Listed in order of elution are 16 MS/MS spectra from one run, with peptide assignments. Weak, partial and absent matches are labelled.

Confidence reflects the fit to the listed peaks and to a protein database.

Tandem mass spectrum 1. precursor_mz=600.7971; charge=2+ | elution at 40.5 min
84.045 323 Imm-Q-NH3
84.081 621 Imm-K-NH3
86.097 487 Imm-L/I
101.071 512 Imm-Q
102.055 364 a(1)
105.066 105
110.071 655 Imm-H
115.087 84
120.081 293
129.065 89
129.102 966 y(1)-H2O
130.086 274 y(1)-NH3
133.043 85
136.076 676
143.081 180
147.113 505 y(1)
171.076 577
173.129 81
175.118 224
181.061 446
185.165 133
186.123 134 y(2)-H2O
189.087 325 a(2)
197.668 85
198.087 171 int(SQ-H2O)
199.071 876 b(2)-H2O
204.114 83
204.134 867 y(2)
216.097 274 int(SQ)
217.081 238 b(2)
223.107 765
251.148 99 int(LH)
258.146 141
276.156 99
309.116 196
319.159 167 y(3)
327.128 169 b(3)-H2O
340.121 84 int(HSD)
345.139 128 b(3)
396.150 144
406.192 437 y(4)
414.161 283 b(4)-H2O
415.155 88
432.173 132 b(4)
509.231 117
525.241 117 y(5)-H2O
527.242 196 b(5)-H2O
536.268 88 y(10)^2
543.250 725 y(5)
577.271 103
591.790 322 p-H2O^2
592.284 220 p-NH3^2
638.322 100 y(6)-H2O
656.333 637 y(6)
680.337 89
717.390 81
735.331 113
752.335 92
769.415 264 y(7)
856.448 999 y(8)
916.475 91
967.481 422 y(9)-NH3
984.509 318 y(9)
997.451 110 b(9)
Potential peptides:
  [Acetyl]-SSQSLLHSDGK [0.90]
Calculated monoisotopic mass: 1199.5782 Da | Explained intensity: 72% | Precursor neutral mass: 1199.580 Da

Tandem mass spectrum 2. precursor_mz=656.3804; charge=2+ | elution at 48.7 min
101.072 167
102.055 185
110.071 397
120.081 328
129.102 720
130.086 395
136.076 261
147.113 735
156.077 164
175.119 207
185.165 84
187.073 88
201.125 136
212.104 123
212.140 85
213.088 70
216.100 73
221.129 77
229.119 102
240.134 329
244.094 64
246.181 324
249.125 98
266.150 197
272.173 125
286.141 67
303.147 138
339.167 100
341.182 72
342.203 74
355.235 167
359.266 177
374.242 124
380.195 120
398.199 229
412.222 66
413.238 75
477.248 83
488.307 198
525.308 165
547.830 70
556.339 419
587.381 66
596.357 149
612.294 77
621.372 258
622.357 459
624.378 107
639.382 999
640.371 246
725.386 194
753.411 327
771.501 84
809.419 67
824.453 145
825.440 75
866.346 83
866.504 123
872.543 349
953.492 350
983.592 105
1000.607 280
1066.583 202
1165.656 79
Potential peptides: unidentified
Precursor neutral mass: 1310.746 Da

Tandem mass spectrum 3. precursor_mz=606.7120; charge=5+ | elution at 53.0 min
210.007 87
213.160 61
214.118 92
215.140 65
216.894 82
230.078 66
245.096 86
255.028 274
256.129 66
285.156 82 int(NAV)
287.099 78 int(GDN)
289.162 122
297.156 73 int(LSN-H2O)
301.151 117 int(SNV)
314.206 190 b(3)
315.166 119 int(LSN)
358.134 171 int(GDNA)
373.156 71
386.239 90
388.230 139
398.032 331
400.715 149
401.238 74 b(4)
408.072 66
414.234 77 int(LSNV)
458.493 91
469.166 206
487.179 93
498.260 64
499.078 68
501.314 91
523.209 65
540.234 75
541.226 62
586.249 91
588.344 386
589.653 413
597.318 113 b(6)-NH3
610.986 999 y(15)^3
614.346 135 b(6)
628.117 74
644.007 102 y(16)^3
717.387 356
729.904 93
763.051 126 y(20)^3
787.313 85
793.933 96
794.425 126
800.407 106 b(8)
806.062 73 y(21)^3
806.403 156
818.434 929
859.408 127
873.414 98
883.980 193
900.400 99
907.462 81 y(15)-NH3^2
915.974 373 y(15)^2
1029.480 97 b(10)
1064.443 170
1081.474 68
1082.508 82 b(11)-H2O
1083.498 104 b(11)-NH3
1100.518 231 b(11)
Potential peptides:
  SLLSNVEGDNAVPMQH[Carbamidomethyl]NNRPTQPLKGR [0.15]
  SLLSNVEGDNAVPMQHNNRPTQPLK[Carbamidomethyl]GR [0.15]
Too few site-determining ions to place the modification firmly.
Precursor neutral mass: 3028.524 Da

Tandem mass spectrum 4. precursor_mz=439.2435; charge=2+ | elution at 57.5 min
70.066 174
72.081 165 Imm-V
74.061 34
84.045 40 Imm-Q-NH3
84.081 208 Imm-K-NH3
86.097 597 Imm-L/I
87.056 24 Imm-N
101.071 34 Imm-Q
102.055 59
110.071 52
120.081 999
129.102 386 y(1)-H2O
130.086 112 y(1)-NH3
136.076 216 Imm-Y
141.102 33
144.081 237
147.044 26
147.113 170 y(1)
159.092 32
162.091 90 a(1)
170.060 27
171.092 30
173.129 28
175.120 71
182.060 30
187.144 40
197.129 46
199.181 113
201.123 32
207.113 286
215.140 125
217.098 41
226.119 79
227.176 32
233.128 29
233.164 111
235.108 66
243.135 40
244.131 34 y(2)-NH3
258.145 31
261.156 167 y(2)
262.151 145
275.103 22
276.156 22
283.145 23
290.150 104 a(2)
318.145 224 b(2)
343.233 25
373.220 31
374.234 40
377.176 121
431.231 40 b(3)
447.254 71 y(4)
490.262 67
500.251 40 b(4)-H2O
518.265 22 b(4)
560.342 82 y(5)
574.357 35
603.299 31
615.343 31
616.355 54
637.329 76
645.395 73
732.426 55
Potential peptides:
  [Delta:H(2)C(2)]-YQISVNK [0.90]
Calculated monoisotopic mass: 876.4705 Da | Explained intensity: 43% | Organism: Homo sapiens | Precursor neutral mass: 876.472 Da

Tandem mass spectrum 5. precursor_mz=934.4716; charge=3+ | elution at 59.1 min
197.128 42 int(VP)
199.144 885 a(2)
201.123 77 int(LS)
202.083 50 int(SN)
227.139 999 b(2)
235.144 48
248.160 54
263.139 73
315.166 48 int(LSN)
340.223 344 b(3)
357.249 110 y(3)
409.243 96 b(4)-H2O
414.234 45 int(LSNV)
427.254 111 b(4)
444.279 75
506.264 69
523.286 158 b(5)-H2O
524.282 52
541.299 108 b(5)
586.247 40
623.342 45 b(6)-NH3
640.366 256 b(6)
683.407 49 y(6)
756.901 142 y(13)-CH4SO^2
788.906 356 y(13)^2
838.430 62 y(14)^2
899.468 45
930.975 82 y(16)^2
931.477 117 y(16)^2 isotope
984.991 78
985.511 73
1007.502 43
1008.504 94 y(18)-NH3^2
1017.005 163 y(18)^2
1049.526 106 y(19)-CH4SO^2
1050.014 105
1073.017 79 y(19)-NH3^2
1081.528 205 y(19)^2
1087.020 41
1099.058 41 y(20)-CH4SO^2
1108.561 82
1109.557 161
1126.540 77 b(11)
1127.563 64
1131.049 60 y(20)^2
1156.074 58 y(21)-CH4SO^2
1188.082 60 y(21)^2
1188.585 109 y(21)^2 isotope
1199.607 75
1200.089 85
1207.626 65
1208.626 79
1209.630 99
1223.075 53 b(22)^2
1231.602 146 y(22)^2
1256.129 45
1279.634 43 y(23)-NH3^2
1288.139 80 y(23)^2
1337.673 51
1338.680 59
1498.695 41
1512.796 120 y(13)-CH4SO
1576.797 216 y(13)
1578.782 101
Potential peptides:
  [Delta:H(2)C(2)]-SLLSNVEGDNAVPM[Oxidation]QHNNRPTQPLK [0.35]
Precursor neutral mass: 2800.393 Da

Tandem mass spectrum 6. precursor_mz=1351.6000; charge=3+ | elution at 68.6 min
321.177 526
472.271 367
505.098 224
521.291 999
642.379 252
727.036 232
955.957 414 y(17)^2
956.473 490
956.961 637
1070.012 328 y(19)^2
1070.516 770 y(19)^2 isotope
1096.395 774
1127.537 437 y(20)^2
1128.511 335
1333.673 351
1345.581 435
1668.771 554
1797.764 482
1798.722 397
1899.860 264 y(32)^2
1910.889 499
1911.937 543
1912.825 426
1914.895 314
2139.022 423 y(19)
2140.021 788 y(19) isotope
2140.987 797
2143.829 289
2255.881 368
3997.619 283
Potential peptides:
  VGPDTERIYDDDFFQN[Deamidated]LDGVANALDNVDARMYMDR via the M+1 peak [0.35]
Precursor neutral mass: 4051.778 Da (M+1 peak)

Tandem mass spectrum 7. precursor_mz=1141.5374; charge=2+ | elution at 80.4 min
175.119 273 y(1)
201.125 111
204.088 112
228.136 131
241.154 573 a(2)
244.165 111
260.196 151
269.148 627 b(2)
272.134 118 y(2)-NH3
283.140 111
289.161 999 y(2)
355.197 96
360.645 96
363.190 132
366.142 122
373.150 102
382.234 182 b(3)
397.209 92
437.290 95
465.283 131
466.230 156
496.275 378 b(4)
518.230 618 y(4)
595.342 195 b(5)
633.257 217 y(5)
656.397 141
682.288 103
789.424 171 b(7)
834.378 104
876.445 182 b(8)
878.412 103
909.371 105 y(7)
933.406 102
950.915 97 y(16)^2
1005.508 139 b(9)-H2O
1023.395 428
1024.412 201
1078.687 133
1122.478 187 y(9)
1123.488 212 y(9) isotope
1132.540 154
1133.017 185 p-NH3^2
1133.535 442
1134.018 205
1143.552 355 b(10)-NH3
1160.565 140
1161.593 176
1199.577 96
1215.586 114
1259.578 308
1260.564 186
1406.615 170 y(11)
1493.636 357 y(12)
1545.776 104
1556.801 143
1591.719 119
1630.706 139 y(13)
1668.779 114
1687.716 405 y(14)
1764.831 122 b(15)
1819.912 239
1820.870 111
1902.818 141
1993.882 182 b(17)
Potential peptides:
  [Delta:H(2)C(2)]-EIINVGHSFHVNFEDNDNR [0.90]
Calculated monoisotopic mass: 2281.0512 Da | Explained intensity: 55% | Organism: Homo sapiens | Precursor neutral mass: 2281.060 Da

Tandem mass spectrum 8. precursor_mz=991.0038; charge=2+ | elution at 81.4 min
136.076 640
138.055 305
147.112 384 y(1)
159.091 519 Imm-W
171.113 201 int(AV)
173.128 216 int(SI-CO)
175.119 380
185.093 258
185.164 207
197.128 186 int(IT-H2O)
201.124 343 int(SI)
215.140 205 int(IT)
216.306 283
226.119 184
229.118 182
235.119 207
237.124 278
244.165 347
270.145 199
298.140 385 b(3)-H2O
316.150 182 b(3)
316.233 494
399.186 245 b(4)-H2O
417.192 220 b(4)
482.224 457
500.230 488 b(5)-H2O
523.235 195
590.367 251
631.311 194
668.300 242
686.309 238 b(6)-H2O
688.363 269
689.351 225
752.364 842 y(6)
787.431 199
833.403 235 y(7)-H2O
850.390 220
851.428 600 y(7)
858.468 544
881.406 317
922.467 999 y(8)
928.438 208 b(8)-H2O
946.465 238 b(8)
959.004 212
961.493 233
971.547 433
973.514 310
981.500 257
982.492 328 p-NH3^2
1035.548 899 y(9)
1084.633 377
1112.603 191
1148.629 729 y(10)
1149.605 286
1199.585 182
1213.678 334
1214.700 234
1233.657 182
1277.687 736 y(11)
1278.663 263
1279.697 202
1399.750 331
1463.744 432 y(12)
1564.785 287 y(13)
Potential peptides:
  DSITTWEILAVSMSDK[Carbamidomethyl]K [0.50]
  DSITTWEILAVSM[Carbamidomethyl]SDKK [0.10]
  DSITTWEILAVSMSD[Carbamidomethyl]KK [0.10]
Too few site-determining ions to place the modification firmly.
Precursor neutral mass: 1979.993 Da

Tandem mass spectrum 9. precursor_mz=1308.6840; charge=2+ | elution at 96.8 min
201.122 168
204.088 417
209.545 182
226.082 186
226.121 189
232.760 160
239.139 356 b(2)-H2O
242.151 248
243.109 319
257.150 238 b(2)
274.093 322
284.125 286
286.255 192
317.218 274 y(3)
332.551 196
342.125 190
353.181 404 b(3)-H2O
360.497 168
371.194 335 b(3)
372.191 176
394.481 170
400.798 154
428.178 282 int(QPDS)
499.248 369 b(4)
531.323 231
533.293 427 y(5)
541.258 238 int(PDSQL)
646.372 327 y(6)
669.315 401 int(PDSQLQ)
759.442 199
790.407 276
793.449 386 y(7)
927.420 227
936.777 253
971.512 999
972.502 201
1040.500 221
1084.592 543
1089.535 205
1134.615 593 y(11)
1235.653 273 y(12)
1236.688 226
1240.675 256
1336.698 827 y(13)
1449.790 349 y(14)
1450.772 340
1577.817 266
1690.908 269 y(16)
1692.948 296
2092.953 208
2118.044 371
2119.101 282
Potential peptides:
  [Acetyl]-TLNQPDSQLQLTTGNGLFLSEGLK [0.90]
Calculated monoisotopic mass: 2615.3443 Da | Explained intensity: 41% | Organism: Homo sapiens | Precursor neutral mass: 2615.353 Da

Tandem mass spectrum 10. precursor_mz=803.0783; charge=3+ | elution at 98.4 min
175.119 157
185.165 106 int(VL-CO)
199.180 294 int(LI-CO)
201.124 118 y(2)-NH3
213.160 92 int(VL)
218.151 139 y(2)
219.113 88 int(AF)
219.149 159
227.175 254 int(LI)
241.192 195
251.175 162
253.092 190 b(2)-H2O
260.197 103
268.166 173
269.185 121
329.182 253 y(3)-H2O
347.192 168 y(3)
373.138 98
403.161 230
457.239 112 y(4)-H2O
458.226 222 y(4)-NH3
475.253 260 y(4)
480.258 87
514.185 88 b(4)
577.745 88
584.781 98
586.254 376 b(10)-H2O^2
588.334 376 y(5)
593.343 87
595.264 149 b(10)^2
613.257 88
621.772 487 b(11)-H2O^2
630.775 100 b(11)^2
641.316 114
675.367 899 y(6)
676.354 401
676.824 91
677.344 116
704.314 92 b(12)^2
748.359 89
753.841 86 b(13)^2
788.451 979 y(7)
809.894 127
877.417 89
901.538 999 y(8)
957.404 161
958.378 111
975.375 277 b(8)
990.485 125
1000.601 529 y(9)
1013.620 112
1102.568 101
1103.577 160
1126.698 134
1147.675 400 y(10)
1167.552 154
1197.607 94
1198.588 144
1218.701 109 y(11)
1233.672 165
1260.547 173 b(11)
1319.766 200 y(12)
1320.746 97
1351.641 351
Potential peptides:
  [Acetyl]-NNNEKDM[Oxidation]ALTAFVLISLQEAK [0.80]
Precursor neutral mass: 2406.213 Da

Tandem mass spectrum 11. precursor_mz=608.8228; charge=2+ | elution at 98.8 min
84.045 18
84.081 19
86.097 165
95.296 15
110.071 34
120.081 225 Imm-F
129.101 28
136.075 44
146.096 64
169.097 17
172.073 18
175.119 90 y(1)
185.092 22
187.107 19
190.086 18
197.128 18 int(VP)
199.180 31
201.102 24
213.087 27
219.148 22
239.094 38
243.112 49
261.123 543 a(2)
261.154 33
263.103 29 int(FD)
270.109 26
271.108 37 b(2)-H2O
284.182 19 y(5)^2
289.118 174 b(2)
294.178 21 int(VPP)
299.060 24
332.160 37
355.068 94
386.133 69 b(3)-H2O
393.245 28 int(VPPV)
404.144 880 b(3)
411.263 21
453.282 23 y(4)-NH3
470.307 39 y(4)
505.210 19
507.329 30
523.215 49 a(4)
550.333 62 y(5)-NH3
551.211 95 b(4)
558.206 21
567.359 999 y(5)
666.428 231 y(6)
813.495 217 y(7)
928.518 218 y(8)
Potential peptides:
  [Delta:H(2)C(2)]-DFDFVPPVVR [0.85]
Calculated monoisotopic mass: 1215.6288 Da | Explained intensity: 81% | Organism: Homo sapiens | Precursor neutral mass: 1215.631 Da

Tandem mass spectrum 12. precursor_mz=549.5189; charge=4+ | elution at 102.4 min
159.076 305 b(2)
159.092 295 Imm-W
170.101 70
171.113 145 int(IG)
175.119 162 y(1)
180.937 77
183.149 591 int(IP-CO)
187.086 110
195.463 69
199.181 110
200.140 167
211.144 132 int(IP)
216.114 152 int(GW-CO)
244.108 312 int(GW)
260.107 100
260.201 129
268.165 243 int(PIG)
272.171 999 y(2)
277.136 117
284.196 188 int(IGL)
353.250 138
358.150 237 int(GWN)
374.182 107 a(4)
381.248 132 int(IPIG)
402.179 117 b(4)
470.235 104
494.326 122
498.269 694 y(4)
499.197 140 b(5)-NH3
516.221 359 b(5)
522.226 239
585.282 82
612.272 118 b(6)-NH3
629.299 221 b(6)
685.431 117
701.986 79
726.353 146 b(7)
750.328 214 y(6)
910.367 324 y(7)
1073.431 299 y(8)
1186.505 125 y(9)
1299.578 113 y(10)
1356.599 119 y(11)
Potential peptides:
  SAGWNIPIGLLYC[Carbamidomethyl]DLPEPR with an aluminium ion in place of three protons (+23.958 Da) (unlocalised) [0.90]
Organism: Homo sapiens | Precursor neutral mass: 2194.046 Da

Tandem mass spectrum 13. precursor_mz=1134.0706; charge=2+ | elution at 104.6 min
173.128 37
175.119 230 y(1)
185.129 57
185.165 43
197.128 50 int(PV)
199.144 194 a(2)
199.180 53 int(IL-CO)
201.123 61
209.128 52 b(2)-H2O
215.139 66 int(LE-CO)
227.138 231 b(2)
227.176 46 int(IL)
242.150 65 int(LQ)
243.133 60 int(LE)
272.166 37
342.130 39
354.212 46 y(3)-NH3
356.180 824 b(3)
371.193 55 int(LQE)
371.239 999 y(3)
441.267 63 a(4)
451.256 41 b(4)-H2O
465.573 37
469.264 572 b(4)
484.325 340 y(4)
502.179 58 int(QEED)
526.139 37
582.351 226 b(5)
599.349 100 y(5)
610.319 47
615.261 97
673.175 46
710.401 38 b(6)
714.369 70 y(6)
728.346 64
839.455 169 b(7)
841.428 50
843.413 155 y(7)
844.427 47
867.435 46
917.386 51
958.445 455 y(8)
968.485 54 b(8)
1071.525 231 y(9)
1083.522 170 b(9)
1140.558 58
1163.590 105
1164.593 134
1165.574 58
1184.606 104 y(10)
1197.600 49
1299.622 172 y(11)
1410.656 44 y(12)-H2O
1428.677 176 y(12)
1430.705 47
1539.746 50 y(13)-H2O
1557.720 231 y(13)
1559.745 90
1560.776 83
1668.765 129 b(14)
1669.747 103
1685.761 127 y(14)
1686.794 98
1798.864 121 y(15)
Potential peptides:
  [Acetyl]-ALEILQEEDLIDEDDIPVR [0.90]
Calculated monoisotopic mass: 2266.1216 Da | Explained intensity: 81% | Precursor neutral mass: 2266.127 Da

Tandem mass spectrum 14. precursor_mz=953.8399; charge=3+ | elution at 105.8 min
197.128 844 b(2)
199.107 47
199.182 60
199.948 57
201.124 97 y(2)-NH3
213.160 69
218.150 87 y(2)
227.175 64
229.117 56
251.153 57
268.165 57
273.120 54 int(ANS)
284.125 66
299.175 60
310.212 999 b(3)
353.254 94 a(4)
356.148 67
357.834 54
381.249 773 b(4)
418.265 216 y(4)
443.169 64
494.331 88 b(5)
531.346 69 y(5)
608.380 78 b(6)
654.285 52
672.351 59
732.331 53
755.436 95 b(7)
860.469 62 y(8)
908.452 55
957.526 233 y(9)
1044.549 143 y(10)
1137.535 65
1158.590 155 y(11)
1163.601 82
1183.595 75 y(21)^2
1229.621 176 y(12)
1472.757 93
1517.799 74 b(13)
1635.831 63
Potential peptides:
  [Delta:H(2)C(2)]-LGLALNFSVFHYEIANSPEEAISLAK [0.90]
Calculated monoisotopic mass: 2858.4854 Da | Explained intensity: 77% | Organism: Homo sapiens | Precursor neutral mass: 2858.498 Da

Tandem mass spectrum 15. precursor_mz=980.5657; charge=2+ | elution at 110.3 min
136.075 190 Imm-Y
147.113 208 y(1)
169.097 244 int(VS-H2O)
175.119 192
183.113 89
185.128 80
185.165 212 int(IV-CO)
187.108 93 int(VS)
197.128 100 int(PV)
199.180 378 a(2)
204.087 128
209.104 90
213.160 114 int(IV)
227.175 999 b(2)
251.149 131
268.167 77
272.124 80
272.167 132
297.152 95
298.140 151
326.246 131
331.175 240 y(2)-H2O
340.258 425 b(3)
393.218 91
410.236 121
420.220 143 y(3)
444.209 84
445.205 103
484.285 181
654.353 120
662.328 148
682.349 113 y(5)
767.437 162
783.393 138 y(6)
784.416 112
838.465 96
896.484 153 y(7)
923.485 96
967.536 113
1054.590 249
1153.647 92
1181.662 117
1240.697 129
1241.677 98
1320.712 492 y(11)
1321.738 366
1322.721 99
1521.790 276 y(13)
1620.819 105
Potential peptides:
  LLIVSNPVDILTYVAW[Oxidation]K [0.70]
Precursor neutral mass: 1959.117 Da

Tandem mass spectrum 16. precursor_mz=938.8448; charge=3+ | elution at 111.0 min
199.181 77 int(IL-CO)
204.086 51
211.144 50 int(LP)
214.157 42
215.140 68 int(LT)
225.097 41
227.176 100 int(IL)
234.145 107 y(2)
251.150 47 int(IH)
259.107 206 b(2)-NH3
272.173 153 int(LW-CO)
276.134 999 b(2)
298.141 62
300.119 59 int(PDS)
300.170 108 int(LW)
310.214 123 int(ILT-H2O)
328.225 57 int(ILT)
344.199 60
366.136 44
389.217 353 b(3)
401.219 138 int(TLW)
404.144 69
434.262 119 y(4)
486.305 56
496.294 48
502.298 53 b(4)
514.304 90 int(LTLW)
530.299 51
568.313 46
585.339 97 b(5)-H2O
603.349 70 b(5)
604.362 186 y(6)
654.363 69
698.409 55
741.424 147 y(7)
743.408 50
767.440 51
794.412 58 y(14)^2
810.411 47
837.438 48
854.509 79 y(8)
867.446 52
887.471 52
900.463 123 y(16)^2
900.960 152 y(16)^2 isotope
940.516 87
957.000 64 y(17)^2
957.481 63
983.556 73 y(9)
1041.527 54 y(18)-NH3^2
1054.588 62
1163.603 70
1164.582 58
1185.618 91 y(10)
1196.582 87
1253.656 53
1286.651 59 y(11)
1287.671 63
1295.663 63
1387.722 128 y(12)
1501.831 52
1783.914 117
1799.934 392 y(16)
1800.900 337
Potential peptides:
  FQILTLWLPDSLTTW[Oxidation]EIHGLSLSK [0.90]
Calculated monoisotopic mass: 2813.5004 Da | Explained intensity: 69% | Precursor neutral mass: 2813.513 Da

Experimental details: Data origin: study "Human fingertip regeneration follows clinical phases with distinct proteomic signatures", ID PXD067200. Sample origin: Homo sapiens. Wound fluid proteins separated by gel; gel regions excised, reduced, alkylated, in-gel trypsin digested; retention time peptide standards spiked; nano-LC with trap column, 90 min gradient; Q Exactive HF data-dependent acquisition, label-free. Sample conditions: material: wound fluid; clinical group: fingertip amputation wound; treatment: silicone finger cap. The digestion used trypsin. Spectra were acquired on Q Exactive HF.